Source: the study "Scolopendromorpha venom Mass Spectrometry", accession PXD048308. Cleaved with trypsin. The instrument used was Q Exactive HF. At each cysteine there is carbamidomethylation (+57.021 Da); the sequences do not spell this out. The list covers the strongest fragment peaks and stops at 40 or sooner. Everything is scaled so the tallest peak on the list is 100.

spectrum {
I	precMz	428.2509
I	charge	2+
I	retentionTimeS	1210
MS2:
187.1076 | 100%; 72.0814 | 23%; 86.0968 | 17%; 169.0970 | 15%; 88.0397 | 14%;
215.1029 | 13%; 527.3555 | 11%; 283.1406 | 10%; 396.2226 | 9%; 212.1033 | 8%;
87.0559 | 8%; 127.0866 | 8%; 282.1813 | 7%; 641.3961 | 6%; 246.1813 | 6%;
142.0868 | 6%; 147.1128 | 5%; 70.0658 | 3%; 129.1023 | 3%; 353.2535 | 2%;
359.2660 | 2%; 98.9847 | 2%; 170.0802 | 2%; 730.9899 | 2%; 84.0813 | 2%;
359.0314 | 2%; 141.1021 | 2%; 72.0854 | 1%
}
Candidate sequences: {"DVNPAIVK": "99%"}
Molecular formula: C38H66N10O12 | Calculated monoisotopic mass: 854.4862 Da | Bond coverage: 5 of 7 | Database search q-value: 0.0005 | Order taken from the database: D1-V2, P4-A5
Fragment matches: 187.1076 (a(2)), 72.0814 (imm(V)), 86.0968 (imm(L/I)), 169.0970 (PA internal), 88.0397 (a(1)), 215.1029 (b(2)), 527.3555 (y(5)), 283.1406 (NPA internal), 396.2226 (NPAI internal), 212.1033 (NP internal), 87.0559 (imm(N)), 282.1813 (PAI internal), 641.3961 (y(6)), 246.1813 (y(2)), 147.1128 (y(1)), 70.0658 (imm(P)), 129.1023 (y(1)-H2O), 359.2660 (y(3)), 84.0813 (imm(K-NH3)), 141.1021 (PA-CO internal)